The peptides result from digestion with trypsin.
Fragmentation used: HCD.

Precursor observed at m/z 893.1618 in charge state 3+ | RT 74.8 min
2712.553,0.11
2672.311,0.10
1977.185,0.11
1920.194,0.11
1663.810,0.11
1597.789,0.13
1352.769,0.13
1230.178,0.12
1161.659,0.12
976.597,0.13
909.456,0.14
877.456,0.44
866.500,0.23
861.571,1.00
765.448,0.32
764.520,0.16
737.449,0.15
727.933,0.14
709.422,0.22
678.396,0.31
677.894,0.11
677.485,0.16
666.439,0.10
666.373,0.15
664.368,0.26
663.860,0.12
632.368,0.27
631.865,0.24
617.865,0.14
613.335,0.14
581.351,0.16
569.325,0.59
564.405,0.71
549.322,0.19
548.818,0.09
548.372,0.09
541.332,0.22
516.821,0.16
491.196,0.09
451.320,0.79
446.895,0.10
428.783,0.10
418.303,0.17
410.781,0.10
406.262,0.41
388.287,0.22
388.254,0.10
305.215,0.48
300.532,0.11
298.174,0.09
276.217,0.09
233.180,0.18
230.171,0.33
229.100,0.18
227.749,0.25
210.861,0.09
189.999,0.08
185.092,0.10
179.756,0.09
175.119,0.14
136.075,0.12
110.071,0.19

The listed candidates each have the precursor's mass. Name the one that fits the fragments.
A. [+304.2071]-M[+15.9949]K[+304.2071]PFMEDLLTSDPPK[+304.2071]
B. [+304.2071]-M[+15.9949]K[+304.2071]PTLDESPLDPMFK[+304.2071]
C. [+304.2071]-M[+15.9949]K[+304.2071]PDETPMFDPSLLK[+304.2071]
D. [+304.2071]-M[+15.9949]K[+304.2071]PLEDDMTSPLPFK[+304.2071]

The answer is [+304.2071]-M[+15.9949]K[+304.2071]PDETPMFDPSLLK[+304.2071], option C.

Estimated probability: 0.99
Assignments:
ion	m/z
y5	861.571
y1	451.320
y2	564.405
cleaved tag	305.215
y3	677.485
y4	764.520
b5++	613.335
y6	976.597
b6++	663.860
b4++	548.818
internal-PSL	298.174
internal-PMFD	491.196